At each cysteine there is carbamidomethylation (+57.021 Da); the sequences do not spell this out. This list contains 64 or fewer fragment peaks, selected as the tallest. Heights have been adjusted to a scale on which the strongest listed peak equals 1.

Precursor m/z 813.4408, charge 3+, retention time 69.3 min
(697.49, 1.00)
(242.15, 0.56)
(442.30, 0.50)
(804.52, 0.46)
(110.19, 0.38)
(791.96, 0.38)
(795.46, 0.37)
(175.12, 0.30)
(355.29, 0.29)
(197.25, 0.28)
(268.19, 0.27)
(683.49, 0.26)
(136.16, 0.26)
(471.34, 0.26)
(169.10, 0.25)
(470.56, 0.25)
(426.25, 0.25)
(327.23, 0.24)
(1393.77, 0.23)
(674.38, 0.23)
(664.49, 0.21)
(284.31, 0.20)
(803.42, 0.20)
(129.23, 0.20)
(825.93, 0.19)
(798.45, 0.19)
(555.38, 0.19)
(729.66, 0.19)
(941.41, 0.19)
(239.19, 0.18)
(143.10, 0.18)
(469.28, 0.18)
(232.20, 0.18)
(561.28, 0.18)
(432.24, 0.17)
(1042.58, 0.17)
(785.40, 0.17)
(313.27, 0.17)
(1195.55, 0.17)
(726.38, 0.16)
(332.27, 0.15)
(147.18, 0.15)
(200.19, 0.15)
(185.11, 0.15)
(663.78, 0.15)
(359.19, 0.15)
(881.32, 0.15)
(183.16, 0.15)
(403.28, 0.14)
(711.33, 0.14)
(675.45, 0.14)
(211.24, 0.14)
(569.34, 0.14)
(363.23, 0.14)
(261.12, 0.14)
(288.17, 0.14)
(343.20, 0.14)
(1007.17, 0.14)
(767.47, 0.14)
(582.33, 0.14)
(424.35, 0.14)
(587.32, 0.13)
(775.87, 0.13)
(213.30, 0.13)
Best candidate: AAVLASM[Oxidation]QGSIPGGVDAVDKIPVAR (good)
Mods: oxidation on M7 | Formula: C105H180N30O34S | Calculated mass: 2437.2999 Da | Precursor mass error: +0.3 ppm
Annotation:
143.10	b2
175.12	y1
242.15	b3
327.23	y3-H2O or a4
355.29	b4
424.35	y4-H2O
426.25	b5
442.30	y4
555.38	y5
683.49	y6
697.49	y14++
798.45	y7
825.93	y17++
1007.17	y20++
1042.58	y21++
1393.77	y14

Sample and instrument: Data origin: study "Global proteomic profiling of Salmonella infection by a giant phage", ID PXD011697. Species of origin: Salmonella phage SPN3US. Recorded for this sample: material: cells; medium: M9CA medium with glucose. Enzyme used for proteolysis: trypsin. Instrument used: Orbitrap Fusion Lumos. MS2 resolution: low (0.5 m/z tolerance).